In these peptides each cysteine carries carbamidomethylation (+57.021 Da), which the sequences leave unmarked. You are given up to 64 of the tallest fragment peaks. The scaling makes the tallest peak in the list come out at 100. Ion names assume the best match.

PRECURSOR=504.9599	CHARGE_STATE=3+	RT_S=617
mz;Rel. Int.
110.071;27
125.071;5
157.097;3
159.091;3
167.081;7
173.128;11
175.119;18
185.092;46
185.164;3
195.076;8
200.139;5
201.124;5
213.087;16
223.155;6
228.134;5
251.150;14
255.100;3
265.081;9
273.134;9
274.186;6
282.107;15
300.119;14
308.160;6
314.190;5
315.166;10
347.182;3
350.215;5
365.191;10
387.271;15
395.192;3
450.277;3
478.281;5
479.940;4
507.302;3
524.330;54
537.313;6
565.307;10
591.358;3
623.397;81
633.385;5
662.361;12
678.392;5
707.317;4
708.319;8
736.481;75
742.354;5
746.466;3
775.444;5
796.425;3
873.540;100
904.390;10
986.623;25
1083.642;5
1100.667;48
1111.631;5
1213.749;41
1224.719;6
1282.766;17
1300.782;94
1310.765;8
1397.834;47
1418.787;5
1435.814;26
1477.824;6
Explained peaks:
y1	175.119
y2	274.186
y3	387.271
y4	524.330
y5	623.397
y6	736.481
y7	873.540
y8	986.623
y9	1100.667
y10	1213.749
y11	1300.782
y12	1397.834
b2	213.087
b3	300.119
y4-NH3	507.302
y9-NH3	1083.642
y11-H2O	1282.766
b2-H2O	195.076
b3-H2O	282.107
b4-H2O	395.192
a2	185.092
internal SL-CO	173.128
internal LN-CO	200.139
internal SL	201.124
internal LH-CO	223.155
internal LN	228.134
internal LH	251.150
internal SLN	315.166
internal HIV	350.215
internal NLH	365.191
internal PSLNLH	662.361
immonium H	110.071
Best match: DPSLNLHIVHLVR
Est. probability: 99%
PTMs: none
Chemical formula: C68H113N21O18
Monoisotopic mass: 1511.8572 Da
Precursor error: +0.4 ppm
Intensity explained: 82%
Bonds covered: 12 of 12
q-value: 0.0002
Order not shown by the fragments: none

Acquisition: Recorded for this sample: material: cells. The proteins underwent trypsin digestion. Note that the instrument was Orbitrap Fusion Lumos.